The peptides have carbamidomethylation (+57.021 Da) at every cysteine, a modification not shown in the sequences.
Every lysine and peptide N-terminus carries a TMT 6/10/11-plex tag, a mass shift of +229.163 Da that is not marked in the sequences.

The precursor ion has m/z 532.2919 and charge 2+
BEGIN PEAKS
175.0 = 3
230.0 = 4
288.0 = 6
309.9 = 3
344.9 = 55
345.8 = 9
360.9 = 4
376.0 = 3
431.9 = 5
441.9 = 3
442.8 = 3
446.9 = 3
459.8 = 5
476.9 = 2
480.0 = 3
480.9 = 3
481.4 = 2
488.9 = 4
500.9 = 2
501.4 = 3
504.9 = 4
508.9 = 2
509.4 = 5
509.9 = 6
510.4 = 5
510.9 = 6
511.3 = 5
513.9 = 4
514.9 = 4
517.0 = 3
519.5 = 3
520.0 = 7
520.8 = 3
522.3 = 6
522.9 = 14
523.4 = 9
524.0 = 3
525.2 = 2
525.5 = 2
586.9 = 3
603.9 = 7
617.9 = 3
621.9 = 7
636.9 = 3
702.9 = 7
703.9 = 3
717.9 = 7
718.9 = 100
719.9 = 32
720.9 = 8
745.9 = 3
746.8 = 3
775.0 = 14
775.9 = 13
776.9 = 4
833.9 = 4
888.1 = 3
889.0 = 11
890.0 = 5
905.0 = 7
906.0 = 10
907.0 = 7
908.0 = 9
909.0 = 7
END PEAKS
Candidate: MATADGLR
Match confidence: 90%
Mods: only the fixed ones
Calculated mass: 1062.5695 Da
Share of listed intensity explained: 53%
Matched peaks:
BEGIN PEAKS
175.0 = 3 <unknown>
230.0 = 4 <unknown>
288.0 = 6 <y2>
309.9 = 3 <unknown>
344.9 = 55 <y3>
345.8 = 9 <unknown>
360.9 = 4 <b1>
376.0 = 3 <unknown>
431.9 = 5 <b2>
441.9 = 3 <y4-18>
442.8 = 3 <unknown>
446.9 = 3 <unknown>
459.8 = 5 <y4>
476.9 = 2 <unknown>
480.0 = 3 <unknown>
480.9 = 3 <unknown>
481.4 = 2 <unknown>
488.9 = 4 <unknown>
500.9 = 2 <unknown>
501.4 = 3 <unknown>
504.9 = 4 <a3>
508.9 = 2 <unknown>
509.4 = 5 <unknown>
509.9 = 6 <unknown>
510.4 = 5 <unknown>
510.9 = 6 <unknown>
511.3 = 5 <unknown>
513.9 = 4 <y5-17>
514.9 = 4 <unknown>
517.0 = 3 <unknown>
519.5 = 3 <unknown>
520.0 = 7 <unknown>
520.8 = 3 <unknown>
522.3 = 6 <unknown>
522.9 = 14 <precursor-18(2+)>
523.4 = 9 <unknown>
524.0 = 3 <unknown>
525.2 = 2 <unknown>
525.5 = 2 <unknown>
586.9 = 3 <unknown>
603.9 = 7 <b4>
617.9 = 3 <unknown>
621.9 = 7 <unknown>
636.9 = 3 <unknown>
702.9 = 7 <y7>
703.9 = 3 <y7 M+1>
717.9 = 7 <unknown>
718.9 = 100 <b5>
719.9 = 32 <b5 M+1>
720.9 = 8 <unknown>
745.9 = 3 <unknown>
746.8 = 3 <unknown>
775.0 = 14 <unknown>
775.9 = 13 <unknown>
776.9 = 4 <unknown>
833.9 = 4 <unknown>
888.1 = 3 <unknown>
889.0 = 11 <b7>
890.0 = 5 <b7 M+1>
905.0 = 7 <unknown>
906.0 = 10 <unknown>
907.0 = 7 <unknown>
908.0 = 9 <unknown>
909.0 = 7 <unknown>
END PEAKS

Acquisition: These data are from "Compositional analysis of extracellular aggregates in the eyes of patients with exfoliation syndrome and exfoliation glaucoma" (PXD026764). The origin of the sample is Homo sapiens. The sample: material: lens capsule; fraction: 17% acetonitrile elution step. The digestion used trypsin. Instrument: Orbitrap Fusion; fragmentation: CID. Fragments were measured at unit resolution, so match them within 0.5 m/z.